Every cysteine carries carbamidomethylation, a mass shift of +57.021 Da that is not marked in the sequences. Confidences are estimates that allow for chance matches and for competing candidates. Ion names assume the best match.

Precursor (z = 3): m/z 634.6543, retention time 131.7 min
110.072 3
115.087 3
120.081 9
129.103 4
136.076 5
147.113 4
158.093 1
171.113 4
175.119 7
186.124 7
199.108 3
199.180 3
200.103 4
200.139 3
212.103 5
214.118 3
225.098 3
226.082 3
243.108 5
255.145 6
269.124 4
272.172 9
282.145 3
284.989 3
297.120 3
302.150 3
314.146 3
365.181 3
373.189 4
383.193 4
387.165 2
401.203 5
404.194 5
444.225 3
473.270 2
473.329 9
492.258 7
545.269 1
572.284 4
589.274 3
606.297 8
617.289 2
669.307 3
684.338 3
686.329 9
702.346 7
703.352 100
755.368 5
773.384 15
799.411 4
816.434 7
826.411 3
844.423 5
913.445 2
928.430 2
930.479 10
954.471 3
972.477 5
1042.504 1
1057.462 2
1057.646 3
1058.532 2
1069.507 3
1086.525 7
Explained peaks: 120.081: F immonium; 136.076: Y immonium; 158.093: y1-NH3; 171.113: a2; 175.119: y1; 199.108: b2; 200.103: AQ internal; 212.103: PN internal; 243.108: QN internal; 255.145: y2-NH3; 269.124: PNG internal; 272.172: y2; 282.145: b3-H2O; 302.150: PGF internal; 314.146: AQN internal; 373.189: PGFA internal; 383.193: b4-H2O; 401.203: b4; 444.225: PGFAA internal; 492.258: y4; 572.284: PGFAAQ internal; 589.274: y5-NH3; 606.297: y5; 684.338: b7-H2O; 686.329: y6-NH3; 702.346: b7; 703.352: y6; 755.368: b8-H2O; 773.384: b8; 799.411: y7-NH3; 816.434: y7; 826.411: b9-H2O; 844.423: b9; 913.445: y8-NH3; 930.479: y8; 954.471: b10-H2O; 972.477: b10; 1058.532: y9; 1086.525: b11
Candidate: TPTTPGFAAQNLPNGYPR (near certain)
Mass error: -1.1 ppm
Intensity explained: 79%
Bond coverage: 12 of 17
Order taken from the database: T1-P2, P5-F7, G15-Y16

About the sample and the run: Source species: Homo sapiens. Sample conditions: strain: HEK293T; material: cells; method: Q Exactive, data-dependent MS/MS. Digestion of the proteins employed trypsin. Fragmentation by HCD.